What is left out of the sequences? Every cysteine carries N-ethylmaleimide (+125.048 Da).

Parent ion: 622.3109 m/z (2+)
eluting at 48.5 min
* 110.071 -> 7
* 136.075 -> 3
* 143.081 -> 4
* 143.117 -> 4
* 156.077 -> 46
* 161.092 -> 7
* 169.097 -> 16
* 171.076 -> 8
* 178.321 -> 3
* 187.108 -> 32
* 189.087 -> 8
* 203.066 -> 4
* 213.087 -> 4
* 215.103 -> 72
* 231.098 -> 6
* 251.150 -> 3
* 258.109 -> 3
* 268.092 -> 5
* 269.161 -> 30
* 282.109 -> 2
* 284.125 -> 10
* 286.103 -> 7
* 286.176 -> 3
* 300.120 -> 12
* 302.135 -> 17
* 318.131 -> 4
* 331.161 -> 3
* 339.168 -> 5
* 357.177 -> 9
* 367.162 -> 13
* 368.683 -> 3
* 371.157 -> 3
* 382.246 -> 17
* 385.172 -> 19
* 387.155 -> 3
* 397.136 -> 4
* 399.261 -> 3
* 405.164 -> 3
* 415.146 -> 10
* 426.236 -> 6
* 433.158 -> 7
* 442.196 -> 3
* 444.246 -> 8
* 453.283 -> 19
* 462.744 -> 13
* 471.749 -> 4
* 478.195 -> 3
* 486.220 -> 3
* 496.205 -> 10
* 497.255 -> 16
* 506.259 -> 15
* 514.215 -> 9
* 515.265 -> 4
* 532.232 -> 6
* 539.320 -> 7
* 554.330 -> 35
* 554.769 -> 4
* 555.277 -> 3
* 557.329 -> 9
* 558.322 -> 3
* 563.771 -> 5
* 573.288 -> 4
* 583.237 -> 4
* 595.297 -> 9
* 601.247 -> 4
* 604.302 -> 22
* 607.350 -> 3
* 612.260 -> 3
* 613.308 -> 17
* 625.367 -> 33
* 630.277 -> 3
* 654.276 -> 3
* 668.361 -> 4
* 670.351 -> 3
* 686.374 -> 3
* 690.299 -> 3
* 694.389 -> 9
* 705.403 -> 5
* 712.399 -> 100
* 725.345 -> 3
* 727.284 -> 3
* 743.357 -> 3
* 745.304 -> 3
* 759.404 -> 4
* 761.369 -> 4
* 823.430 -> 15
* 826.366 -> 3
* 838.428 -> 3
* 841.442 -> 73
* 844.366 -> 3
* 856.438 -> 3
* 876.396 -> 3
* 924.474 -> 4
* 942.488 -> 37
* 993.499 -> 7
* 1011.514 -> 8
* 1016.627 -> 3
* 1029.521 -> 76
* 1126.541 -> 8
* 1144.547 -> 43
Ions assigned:
156.077  y1 +H
269.161  y2 +L
382.246  y3 +L
453.283  y4 +A
554.330  y5 +T
625.367  y6 +A
712.399  y7 +S
841.442  y8 +E
942.488  y9 +T
471.749  y9(2+)
1029.521  y10 +S
515.265  y10(2+)
1144.547  y11 +D
215.103  b2 +VD
302.135  b3 +S
690.299  b7
251.150  y2-18
694.389  y7-18
823.430  y8-18
924.474  y9-18
462.744  y9-18(2+)
1011.514  y10-18
506.259  y10-18(2+)
1126.541  y11-18
563.771  y11-18(2+)
284.125  b3-18
385.172  b4-18
514.215  b5-18
601.247  b6-18
844.366  b9-18
187.108  a2
613.308  p-18(2+)
161.092  internal-ST-28
171.076  internal-ST-18
189.087  internal-ST
203.066  internal-DS
213.087  internal-TE-18
231.098  internal-TE
286.176  internal-TAL
300.120  internal-STE-18
318.131  internal-STE
331.161  internal-SATA
399.261  internal-TALL
405.164  internal-STES
433.158  internal-DSTE
110.071  Imm-H
Peptide call: VDSTESATALLH, almost certain
Formula: C52H86N14O21 | Calculated mass: 1242.6092 Da | Mass error: -1.6 ppm | Neutral mass: 1242.607 Da | Termini: one end was not made by the enzyme | Order taken from the database: none

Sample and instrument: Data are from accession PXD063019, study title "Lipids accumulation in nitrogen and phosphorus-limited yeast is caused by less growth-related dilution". Species listed for the study: Yarrowia lipolytica and Rhodotorula toruloides. Recorded for this sample: strain: IFO0880; material: cells; method: label-free data-dependent acquisition, Orbitrap Fusion Lumos. Protein cleavage by trypsin. MS2 fragmentation method: HCD.